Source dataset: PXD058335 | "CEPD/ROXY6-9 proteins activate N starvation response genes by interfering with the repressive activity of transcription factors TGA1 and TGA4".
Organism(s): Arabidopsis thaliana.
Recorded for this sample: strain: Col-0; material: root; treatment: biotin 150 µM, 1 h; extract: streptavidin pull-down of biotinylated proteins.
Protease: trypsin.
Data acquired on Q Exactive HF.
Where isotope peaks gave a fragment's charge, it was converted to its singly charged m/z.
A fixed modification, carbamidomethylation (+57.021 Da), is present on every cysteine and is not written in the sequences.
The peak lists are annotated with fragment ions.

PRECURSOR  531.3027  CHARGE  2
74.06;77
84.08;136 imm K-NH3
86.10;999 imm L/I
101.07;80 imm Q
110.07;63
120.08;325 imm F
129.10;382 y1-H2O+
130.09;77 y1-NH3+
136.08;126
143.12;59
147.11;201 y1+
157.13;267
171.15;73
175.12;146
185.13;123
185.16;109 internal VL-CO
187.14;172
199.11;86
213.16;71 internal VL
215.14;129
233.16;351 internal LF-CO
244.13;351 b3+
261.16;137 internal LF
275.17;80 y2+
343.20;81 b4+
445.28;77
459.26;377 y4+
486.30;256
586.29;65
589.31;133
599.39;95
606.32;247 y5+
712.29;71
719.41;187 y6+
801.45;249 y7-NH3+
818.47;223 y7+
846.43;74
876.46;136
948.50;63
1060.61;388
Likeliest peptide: SGVVLFPSQK
Reliability: high
Other contenders: none
PTMs: none | Elemental formula: C49H80N12O14 | Theoretical neutral mass: 1060.5917 Da | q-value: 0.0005